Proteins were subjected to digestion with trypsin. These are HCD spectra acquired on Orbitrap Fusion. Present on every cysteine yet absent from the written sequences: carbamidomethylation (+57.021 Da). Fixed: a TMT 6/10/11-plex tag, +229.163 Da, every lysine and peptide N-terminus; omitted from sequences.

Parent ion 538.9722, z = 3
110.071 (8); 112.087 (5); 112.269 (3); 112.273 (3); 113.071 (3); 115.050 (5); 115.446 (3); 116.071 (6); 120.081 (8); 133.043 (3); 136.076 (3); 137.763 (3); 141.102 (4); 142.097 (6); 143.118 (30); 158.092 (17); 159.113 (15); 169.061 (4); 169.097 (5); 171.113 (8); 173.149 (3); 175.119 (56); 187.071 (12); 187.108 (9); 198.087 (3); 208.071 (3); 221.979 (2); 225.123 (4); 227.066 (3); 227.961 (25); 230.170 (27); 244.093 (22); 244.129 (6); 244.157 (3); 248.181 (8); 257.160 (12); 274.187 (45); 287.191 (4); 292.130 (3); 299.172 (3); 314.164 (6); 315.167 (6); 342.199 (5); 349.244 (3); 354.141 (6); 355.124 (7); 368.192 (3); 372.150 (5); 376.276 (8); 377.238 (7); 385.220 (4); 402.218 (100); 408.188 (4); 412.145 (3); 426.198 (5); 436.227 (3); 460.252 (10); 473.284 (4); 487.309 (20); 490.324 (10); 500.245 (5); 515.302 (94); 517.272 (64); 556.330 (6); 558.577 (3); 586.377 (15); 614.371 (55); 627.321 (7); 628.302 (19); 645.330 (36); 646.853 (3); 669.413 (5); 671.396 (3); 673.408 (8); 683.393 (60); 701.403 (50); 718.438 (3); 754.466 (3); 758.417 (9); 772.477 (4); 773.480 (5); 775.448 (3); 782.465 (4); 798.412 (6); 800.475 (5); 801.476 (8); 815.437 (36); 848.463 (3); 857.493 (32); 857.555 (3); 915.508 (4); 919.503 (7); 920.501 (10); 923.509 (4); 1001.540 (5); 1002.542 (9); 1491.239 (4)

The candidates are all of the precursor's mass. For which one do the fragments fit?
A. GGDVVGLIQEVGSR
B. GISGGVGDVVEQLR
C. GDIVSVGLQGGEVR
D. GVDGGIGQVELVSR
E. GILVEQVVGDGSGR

Answer: C, GDIVSVGLQGGEVR.

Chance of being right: 99%
Peaks accounted for: 175.119 = y1+, 274.187 = y2+, 460.252 = y4+, 517.272 = y5+, 645.330 = y6+, 758.417 = y7+, 815.437 = y8+, 1001.540 = y10+, 287.191 = b1+, 402.218 = b2+, 515.302 = b3+, 614.371 = b4+, 701.403 = b5+, 800.475 = b6+, 857.493 = b7+, 158.092 = y1-NH3+, 257.160 = y2-NH3+, 385.220 = y3-H2O+, 500.245 = y5-NH3+, 627.321 = y6-H2O+, 628.302 = y6-NH3+, 314.164 = y6-H2O++, 798.412 = y8-NH3+, 683.393 = b5-H2O+, 782.465 = b6-H2O+, 487.309 = a3+, 586.377 = a4+, 673.408 = a5+, 772.477 = a6+, 115.050 = internal GG, 143.118 = internal GL-CO, 159.113 = internal VS-CO, 169.061 = internal GE-H2O, 169.097 = internal VS-H2O, 171.113 = internal GL, 187.071 = internal GE, 187.108 = internal VS, 244.093 = internal GGE, 244.129 = internal SVG, 299.172 = internal GLQ, 372.150 = internal QGGE, 112.087 = immonium R-NH3, 230.170 = cleaved tag